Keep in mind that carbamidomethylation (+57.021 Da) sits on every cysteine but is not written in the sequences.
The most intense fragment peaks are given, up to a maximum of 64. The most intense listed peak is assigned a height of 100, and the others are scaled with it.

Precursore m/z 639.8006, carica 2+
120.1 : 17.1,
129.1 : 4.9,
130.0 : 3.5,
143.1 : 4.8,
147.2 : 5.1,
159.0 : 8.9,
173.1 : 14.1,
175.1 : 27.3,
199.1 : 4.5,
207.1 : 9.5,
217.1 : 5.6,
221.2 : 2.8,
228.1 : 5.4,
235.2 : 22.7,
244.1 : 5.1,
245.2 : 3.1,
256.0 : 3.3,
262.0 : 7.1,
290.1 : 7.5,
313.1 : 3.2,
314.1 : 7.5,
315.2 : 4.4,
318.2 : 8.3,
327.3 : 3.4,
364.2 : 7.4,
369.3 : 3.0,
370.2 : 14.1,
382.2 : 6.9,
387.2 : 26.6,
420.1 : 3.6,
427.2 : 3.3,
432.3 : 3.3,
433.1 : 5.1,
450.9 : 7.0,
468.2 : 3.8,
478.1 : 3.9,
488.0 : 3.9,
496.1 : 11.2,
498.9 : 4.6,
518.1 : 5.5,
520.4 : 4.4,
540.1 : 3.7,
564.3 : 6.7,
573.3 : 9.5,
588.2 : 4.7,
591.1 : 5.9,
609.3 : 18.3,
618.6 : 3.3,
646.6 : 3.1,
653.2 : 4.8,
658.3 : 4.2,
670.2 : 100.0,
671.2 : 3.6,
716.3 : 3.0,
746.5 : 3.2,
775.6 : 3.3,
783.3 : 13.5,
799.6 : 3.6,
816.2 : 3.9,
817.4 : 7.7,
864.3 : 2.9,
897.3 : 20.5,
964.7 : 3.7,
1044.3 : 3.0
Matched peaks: {"175.1": "y1 +R", "290.1": "y2 +D", "387.2": "y3 +P", "573.3": "y4 +W", "670.2": "y5 +P", "783.3": "y6 +L", "897.3": "y7 +N", "235.2": "b2 +M(ox)S", "382.2": "b3 +F", "496.1": "b4 +N", "609.3": "b5 +L", "369.3": "y3-H2O", "370.2": "y3-NH3", "217.1": "b2-H2O", "364.2": "b3-H2O", "207.1": "a2", "468.2": "a4", "120.1": "Imm-F", "159.0": "Imm-W", "671.2": "y5 iso1"}
Assignment: M(ox)SFNLPWPDR [confident, 99%]
Modifications: oxidation on M1 | Mass error: +0.3 ppm | Share of listed intensity explained: 62% | Bond coverage: 8 of 9 | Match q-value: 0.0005 | Neutral mass: 1277.587 Da

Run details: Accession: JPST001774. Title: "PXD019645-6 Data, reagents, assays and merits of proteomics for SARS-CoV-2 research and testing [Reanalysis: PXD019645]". Enzyme: trypsin. Tandem mass spectra were obtained on Orbitrap Fusion Lumos. Fragment tolerance: 0.5 m/z.